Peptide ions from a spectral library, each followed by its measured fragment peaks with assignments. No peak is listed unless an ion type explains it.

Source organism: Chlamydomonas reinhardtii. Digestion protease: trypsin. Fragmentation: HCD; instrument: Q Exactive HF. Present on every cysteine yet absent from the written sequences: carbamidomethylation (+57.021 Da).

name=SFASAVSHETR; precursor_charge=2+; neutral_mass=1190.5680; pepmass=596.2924
207.113 Th, 999 = a2
235.108 Th, 525 = b2
629.300 Th, 336 = y5
886.437 Th, 333 = y8
957.474 Th, 330 = y9
728.368 Th, 250 = y6
276.166 Th, 180 = y2
799.404 Th, 172 = y7
120.081 Th, 156 = imm(F)
306.145 Th, 130 = b3
542.267 Th, 105 = y4
443.722 Th, 89 = y8++
479.240 Th, 72 = y9++
175.119 Th, 70 = y1
375.166 Th, 68 = b4-H2O
400.206 Th, 65 = y7++
212.103 Th, 61 = ASA-H2O internal
405.210 Th, 53 = y3
159.076 Th, 49 = AS internal
446.202 Th, 49 = b5-H2O
315.154 Th, 41 = y5++
364.687 Th, 38 = y6++
288.134 Th, 37 = b3-H2O
464.216 Th, 28 = b5
470.236 Th, 28 = y9-H2O++
939.462 Th, 27 = y9-H2O
612.274 Th, 27 = y5-NH3
131.081 Th, 26 = AS-CO internal
393.175 Th, 24 = b4
552.772 Th, 23 = y10++
230.114 Th, 23 = ASA internal
225.098 Th, 22 = SH internal
110.071 Th, 22 = imm(H)
868.424 Th, 20 = y8-H2O
219.113 Th, 20 = FA internal
869.415 Th, 18 = y8-NH3
191.117 Th, 16 = FA-CO internal
258.145 Th, 16 = SAV internal
525.246 Th, 15 = y4-NH3
434.718 Th, 14 = y8-H2O++
782.378 Th, 13 = y7-NH3
711.342 Th, 13 = y6-NH3
141.066 Th, 13 = AS-H2O internal
781.397 Th, 12 = y7-H2O
//
Confidence in the match: 99%

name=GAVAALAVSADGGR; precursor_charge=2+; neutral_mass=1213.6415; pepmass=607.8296
732.363 Th, 999 = y8
289.161 Th, 973 = y3
845.446 Th, 811 = y9
661.328 Th, 677 = y7
228.134 Th, 668 = b3
562.256 Th, 656 = y6
299.170 Th, 493 = b4
916.484 Th, 427 = y10
370.209 Th, 375 = b5
175.119 Th, 269 = y1
987.512 Th, 267 = y11
242.150 Th, 252 = AVA internal
475.225 Th, 240 = y5
342.213 Th, 234 = a5
327.202 Th, 224 = AALA internal
101.071 Th, 217 = a2
404.186 Th, 212 = y4
129.066 Th, 211 = b2
313.185 Th, 187 = AVAA internal
256.164 Th, 171 = AAL internal
271.176 Th, 150 = a4
200.140 Th, 146 = a3
158.092 Th, 137 = y1-NH3
//
Confidence in the match: 99%

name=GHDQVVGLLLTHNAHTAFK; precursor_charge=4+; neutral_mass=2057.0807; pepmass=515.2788
438.174 Th, 999 = b4
110.072 Th, 970 = imm(H)
537.240 Th, 898 = b5
129.102 Th, 673 = y1-H2O
195.087 Th, 669 = b2
120.081 Th, 642 = imm(F)
147.113 Th, 543 = y1
284.197 Th, 434 = GLL internal
294.181 Th, 416 = y2
570.301 Th, 390 = y10++
509.245 Th, 351 = a5
463.234 Th, 342 = y8++
788.404 Th, 310 = y7
711.892 Th, 294 = y13++
626.844 Th, 273 = y11++
674.360 Th, 265 = y6
693.338 Th, 255 = b7
310.118 Th, 228 = b3
130.086 Th, 221 = y1-NH3
1026.502 Th, 217 = y9
806.414 Th, 211 = b8
925.461 Th, 195 = y8
292.104 Th, 188 = b3-H2O
520.216 Th, 173 = b5-NH3
//
Confidence in the match: 99%

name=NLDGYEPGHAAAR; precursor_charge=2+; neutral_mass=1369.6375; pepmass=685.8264
679.363 Th, 999 = y7
200.139 Th, 942 = a2
1143.518 Th, 393 = y11
110.072 Th, 324 = imm(H)
808.406 Th, 300 = y8
228.134 Th, 280 = b2
1028.495 Th, 253 = y10
136.076 Th, 235 = imm(Y)
175.119 Th, 226 = y1
340.185 Th, 138 = y7++
395.701 Th, 117 = y8-H2O++
211.108 Th, 107 = b2-NH3
388.229 Th, 103 = y4
317.194 Th, 94 = y3
400.181 Th, 90 = b4
971.465 Th, 86 = y9
343.160 Th, 82 = b3
246.155 Th, 80 = y2
662.333 Th, 73 = y7-NH3
582.308 Th, 72 = y6
//
Confidence in the match: 99%

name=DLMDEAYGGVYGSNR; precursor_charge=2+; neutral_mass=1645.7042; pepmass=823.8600
809.389 Th, 999 = y8
201.124 Th, 864 = a2
972.448 Th, 615 = y9
136.076 Th, 571 = imm(Y)
229.118 Th, 538 = b2
1043.486 Th, 339 = y10
104.053 Th, 289 = imm(M)
596.279 Th, 285 = y5
175.119 Th, 282 = y1
752.371 Th, 249 = y7
1172.521 Th, 189 = y11
316.113 Th, 182 = DEA internal
247.073 Th, 167 = MD internal
//
Confidence in the match: 99%